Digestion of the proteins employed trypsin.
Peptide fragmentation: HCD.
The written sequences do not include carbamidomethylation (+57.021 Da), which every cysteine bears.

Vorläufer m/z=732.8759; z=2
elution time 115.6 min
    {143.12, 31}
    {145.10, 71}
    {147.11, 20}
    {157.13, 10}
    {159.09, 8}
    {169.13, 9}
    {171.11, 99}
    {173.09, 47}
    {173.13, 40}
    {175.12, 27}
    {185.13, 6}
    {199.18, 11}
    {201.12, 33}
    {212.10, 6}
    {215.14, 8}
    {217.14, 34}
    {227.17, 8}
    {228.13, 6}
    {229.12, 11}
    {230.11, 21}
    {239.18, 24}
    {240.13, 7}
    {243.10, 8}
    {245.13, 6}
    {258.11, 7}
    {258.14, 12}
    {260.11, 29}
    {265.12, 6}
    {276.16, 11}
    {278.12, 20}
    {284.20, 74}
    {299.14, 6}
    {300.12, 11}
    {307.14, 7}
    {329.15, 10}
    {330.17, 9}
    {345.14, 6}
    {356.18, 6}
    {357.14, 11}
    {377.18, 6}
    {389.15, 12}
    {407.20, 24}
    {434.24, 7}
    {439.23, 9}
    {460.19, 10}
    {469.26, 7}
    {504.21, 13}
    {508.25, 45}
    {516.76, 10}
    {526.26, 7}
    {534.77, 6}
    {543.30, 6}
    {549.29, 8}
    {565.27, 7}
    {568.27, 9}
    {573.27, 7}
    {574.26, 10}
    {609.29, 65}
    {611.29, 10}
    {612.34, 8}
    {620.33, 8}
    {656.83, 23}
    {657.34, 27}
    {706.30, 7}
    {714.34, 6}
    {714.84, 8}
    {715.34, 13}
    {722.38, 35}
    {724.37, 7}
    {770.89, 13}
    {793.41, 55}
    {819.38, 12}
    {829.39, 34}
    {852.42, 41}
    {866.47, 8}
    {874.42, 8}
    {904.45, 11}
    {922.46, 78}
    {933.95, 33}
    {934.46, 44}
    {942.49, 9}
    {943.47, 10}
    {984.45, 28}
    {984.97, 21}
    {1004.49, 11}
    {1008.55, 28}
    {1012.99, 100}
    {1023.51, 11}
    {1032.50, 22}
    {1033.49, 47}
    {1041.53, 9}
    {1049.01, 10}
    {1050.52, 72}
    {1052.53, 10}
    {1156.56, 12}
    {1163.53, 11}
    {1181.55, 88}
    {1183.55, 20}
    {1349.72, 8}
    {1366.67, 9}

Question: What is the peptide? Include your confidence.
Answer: VAIMQEALTTMEK 99%

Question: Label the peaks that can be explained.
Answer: 143.12 -> a2, 147.11 -> y1, 157.13 -> int AI-CO, 171.11 -> b2, 185.13 -> int AI, 215.14 -> int LT, 217.14 -> int IM-CO, 245.13 -> int IM, 258.11 -> int QE, 258.14 -> y2-H2O, 260.11 -> int MQ, 276.16 -> y2, 284.20 -> b3, 329.15 -> int QEA, 389.15 -> int MQE, 407.20 -> y3, 460.19 -> int MQEA, 508.25 -> y4, 516.76 -> y9-H2O²⁺, 526.26 -> b5-NH3, 543.30 -> b5, 609.29 -> y5, 722.38 -> y6, 724.37 -> precursor-NH3²⁺, 793.41 -> y7, 904.45 -> y8-H2O, 922.46 -> y8, 1032.50 -> y9-H2O, 1033.49 -> y9-NH3, 1041.53 -> b10-NH3, 1050.52 -> y9, 1163.53 -> y10-H2O, 1181.55 -> y10
Looks chimeric with: TAGTYYLDRDVINFETYR (3+, m/z 733.02): 173.09 -> b2, 175.12 -> y1, 230.11 -> b3, 439.23 -> y3, 568.27 -> y4, 715.34 -> y5, 829.39 -> y6, 1156.56 -> y9